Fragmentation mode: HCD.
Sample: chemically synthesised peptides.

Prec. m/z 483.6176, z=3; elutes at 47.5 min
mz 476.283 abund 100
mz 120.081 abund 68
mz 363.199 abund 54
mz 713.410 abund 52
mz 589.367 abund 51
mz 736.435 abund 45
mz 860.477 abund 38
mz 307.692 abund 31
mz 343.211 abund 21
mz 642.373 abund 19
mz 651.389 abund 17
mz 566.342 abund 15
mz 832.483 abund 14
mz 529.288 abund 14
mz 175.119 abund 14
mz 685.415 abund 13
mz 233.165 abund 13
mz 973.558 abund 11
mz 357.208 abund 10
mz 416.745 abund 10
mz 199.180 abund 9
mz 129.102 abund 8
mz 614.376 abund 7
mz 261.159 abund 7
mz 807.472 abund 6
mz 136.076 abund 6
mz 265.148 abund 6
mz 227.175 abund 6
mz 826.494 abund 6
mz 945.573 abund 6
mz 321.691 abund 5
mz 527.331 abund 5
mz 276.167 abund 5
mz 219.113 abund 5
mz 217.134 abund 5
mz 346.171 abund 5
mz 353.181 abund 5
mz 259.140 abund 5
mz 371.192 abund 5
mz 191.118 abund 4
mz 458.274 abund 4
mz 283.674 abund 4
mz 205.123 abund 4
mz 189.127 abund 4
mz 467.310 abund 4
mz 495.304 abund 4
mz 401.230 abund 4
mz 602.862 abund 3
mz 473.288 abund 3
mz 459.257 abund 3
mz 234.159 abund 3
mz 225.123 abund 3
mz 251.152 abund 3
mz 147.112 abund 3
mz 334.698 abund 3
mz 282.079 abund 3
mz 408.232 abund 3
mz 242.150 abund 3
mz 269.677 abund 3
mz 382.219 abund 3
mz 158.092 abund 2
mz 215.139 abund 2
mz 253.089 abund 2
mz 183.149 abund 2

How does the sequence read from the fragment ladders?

Precursor at m/z 483.6176 and 3+, hence neutral mass 1447.831 Da.

With water plus a proton (19.018) as the starting point, the y ladder from the C-terminus reads:
y1 175.119: +156.101 = R
y2 276.167: +101.048 = T
y3 363.199: +87.032 = S
y4 476.283: +113.084 = L/I
y5 589.367: +113.084 = L/I
y6 736.435: +147.068 = F
y7 807.472: +71.037 = A
MH+ - last y ion: 641.37 = unidentified residues

b ions, from the N-terminus, starting at a proton (1.007):
b 401.230: +400.223 = unidentified residues
b 529.288: +128.058 = Q
b 642.373: +113.085 = L/I
b 713.410: +71.037 = A
b 860.477: +147.067 = F
b 973.558: +113.081 = L/I

So far the sequence reads [gap 400.223]QLAFLLSTR, with masses in place of the unread parts. L = Leu or Ile.

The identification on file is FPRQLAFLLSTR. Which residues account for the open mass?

- FPR: calculated 400.222, observed 400.223
Peptide mass: 1447.830 Da (calculated).

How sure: 99%
Assignments: 175.119 y1; 276.167 y2; 363.199 y3; 476.283 y4; 589.367 y5; 736.435 y6; 807.472 y7; 602.862 y10(2+); 651.389 y11(2+); 401.230 b3; 529.288 b4; 265.148 b4(2+); 642.373 b5; 321.691 b5(2+); 713.410 b6; 357.208 b6(2+); 860.477 b7; 973.558 b8; 158.092 y1-NH3; 259.140 y2-NH3; 346.171 y3-NH3; 458.274 y4-H2O; 459.257 y4-NH3; 217.134 a2; 614.376 a5; 685.415 a6; 832.483 a7; 945.573 a8; 191.118 int AF-CO; 199.180 int LL-CO; 219.113 int AF; 227.175 int LL; 233.165 int FL-CO; 242.150 int QL; 261.159 int FL; 382.219 int PRQ; 495.304 int PRQL; 566.342 int PRQLA; 120.081 Imm-F